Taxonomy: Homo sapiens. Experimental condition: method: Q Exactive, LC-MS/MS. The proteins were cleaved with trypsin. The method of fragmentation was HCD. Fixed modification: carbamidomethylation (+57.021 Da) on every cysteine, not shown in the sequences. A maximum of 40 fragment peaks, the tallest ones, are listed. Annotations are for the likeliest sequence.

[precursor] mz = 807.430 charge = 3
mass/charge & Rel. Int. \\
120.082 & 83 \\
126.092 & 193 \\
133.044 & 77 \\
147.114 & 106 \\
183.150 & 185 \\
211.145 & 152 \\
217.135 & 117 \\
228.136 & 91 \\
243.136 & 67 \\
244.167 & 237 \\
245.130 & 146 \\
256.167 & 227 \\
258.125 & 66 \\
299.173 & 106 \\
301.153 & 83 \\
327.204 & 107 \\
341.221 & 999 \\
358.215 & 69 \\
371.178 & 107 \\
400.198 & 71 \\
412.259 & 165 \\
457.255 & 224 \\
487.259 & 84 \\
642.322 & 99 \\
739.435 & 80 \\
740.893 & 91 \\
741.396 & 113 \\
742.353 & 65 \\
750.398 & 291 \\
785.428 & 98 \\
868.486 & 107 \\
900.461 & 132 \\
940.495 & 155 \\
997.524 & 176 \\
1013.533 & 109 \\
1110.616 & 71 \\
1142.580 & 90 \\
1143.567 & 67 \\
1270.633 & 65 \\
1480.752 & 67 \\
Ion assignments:
147.114	y1 +K
244.167	y2 +P
341.221	y3 +P
412.259	y4 +A
739.435	y7 +VEV
868.486	y8 +E
997.524	y9 +E
1110.616	y10 +I
1270.633	y11 +C
740.893	y13 2+ +PL
256.167	b3 +AAI
327.204	b4 +A
642.322	b6 +WE
940.495	b9 +AGK(ac)
183.150	int PL-CO
211.145	int PL
228.136	int GK(ac)
243.136	int IE
258.125	int AW
299.173	int AGK(ac)
371.178	int PLC
742.353	int PLCIEE
126.092	K(ac)-NH3 immonium
133.044	C(cam) immonium
741.396	y13 2+ M+1
Rank 1: AAIAWEAGK(ac)PLCIEEVEVAPPK - good
Calculated mass: 2419.2457 Da; Share of listed intensity explained: 69%; From protein: All-trans-retinol dehydrogenase [NAD(+)] ADH4 (ADH4, P08319); Position in protein: 12-33; Species: Homo sapiens